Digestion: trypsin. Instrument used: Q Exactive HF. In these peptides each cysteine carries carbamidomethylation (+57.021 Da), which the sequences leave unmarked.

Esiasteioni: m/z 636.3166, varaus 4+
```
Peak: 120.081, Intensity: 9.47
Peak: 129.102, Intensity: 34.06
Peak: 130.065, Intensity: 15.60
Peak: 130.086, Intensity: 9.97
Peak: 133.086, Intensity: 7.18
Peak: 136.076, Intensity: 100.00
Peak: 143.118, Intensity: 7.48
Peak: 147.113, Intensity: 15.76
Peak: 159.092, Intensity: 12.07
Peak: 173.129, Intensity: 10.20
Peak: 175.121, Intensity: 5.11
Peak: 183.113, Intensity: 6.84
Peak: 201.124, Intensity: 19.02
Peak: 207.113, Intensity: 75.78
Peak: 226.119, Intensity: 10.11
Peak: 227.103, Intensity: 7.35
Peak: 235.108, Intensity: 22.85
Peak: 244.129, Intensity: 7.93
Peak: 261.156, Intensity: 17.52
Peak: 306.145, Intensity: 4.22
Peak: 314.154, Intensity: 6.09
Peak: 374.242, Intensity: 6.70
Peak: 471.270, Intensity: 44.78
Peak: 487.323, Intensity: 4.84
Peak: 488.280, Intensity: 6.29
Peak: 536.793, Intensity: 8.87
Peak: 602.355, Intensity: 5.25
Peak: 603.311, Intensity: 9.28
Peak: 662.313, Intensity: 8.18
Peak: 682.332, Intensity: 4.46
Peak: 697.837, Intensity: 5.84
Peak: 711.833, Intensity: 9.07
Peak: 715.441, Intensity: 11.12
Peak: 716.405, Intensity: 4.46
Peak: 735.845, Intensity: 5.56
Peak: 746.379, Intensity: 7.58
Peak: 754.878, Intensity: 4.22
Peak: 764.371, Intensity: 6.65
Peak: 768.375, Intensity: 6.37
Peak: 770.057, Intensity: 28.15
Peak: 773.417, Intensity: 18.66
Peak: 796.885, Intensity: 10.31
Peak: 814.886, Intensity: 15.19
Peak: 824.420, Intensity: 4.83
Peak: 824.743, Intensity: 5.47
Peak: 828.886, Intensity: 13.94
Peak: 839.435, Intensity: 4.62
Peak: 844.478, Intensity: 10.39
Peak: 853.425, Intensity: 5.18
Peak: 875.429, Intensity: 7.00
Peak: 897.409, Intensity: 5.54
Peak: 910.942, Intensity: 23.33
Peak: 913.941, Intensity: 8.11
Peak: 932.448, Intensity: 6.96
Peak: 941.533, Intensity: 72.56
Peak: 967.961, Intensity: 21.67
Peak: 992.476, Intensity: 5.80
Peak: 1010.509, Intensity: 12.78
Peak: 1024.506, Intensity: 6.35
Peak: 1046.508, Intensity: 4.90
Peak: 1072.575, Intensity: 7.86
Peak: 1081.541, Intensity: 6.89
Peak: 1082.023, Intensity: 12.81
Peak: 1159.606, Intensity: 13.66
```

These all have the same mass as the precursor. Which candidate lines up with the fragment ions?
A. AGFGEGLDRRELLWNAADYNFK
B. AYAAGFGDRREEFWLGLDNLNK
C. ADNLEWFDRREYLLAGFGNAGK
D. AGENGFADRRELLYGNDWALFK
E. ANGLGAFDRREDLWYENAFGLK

The peptide is AYAAGFGDRREEFWLGLDNLNK (B). Matched b and y ion counts: 2 for A, 18 for B, 2 for C, 3 for D and 2 for E.

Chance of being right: 99%
Identified fragments:
mz,ion
147.113,y1
261.156,y2
374.242,y3
488.280,y4
603.311,y5
716.405,y6
773.417,y7
1072.575,y9
536.793,y9²⁺
746.379,y19³⁺
770.057,y20³⁺
824.420,y21³⁺
235.108,b2
306.145,b3
662.313,b12²⁺
735.845,b13²⁺
828.886,b14²⁺
913.941,b16²⁺
129.102,y1-H2O
130.086,y1-NH3
244.129,y2-NH3
1046.508,y17-NH3²⁺
207.113,a2
120.081,imm(F)
136.076,imm(Y)
159.092,imm(W)